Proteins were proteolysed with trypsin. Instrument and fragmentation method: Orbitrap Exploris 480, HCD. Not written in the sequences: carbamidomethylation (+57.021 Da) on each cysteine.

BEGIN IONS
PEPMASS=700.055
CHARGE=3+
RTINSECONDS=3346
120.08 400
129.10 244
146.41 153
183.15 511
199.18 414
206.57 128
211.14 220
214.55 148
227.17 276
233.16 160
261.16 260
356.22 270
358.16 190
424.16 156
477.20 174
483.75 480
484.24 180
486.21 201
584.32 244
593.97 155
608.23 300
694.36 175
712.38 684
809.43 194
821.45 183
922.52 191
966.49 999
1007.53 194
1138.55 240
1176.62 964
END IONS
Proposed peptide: LIELDQPLPLPSYEMVLK
Confidence in the match: 0.90
Elemental formula: C98H160N20O28S | Monoisotopic mass: 2097.1432 Da | Matched intensity: 72% | Bonds covered: 7 of 17 | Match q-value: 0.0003
Peak labels: y8 (966.49); y10 (1176.62); b6 (712.38); int. PL-CO (183.15); y8++ (483.75); a2 (199.18); int. PSYEM (608.23); b2 (227.17); b3 (356.22); y1-H2O (129.10); b5 (584.32); int. PL (211.14); b7 (809.43); b8 (922.52); int. ELD (358.16); b6-H2O (694.36); int. PSYE (477.20)